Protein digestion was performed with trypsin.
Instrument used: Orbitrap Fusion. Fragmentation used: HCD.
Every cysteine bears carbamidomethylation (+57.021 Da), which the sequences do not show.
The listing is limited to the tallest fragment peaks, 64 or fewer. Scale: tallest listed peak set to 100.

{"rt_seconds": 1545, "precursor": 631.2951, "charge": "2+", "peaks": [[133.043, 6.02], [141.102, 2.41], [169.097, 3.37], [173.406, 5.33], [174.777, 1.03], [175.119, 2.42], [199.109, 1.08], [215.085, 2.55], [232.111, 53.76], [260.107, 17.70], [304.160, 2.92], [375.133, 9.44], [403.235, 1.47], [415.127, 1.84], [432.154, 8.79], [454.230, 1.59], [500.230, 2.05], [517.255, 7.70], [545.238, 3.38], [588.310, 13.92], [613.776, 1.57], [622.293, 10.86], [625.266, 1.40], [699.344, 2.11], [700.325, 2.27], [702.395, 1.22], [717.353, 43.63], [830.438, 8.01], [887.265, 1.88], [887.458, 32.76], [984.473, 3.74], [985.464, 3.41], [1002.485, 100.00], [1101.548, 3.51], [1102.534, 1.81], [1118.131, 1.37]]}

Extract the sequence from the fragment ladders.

The precursor at m/z 631.2951 with charge 2+ has a neutral mass of 1260.576 Da.

For the y series, read from the C-terminus and start from water plus a proton (19.018):
y1 175.119: +156.101 = R
y2 304.160: +129.041 = E
y(n) 588.310: +284.150 = perhaps Q + R (order unknown)
y(n) 717.353: +129.043 = E
y(n) 830.438: +113.085 = L/I
y(n) 887.458: +57.020 = G
y(n) 1002.485: +115.027 = a gap consistent with D
y(n) 1101.548: +99.063 = V
Remainder from the last y ion to MH+: 160.03 = C(+57.02)

b series read N-terminus first; origin at a proton (1.007):
b2 260.107: +259.100 = perhaps C(+57.02) + V, or M + Q (order unknown)
b3 375.133: +115.026 = a gap consistent with D
b4 432.154: +57.021 = G
b5 545.238: +113.084 = L/I

Combined: CV<gap 115.026>GLE<gap 284.150>ER. These steps give only the mass of each gap. Mass does not tell L from I, so L stands for either.

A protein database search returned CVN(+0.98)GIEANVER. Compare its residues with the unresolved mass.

- N(+0.98): calculated 115.027, observed 115.026
- ANV: calculated 284.148, observed 284.150
Its calculated mass is 1260.577 Da, and the precursor gives 1260.576.

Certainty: 0.99
Marked peaks: 133.043 (a1), 175.119 (y1), 232.111 (a2), 260.107 (b2), 304.160 (y2), 375.133 (b3), 415.127 (b4-17), 432.154 (b4), 545.238 (b5), 588.310 (y5), 622.293 (prec-18^2+), 699.344 (y6-18), 700.325 (y6-17), 717.353 (y6), 830.438 (y7), 887.458 (y8), 984.473 (y9-18), 985.464 (y9-17), 1002.485 (y9), 1101.548 (y10)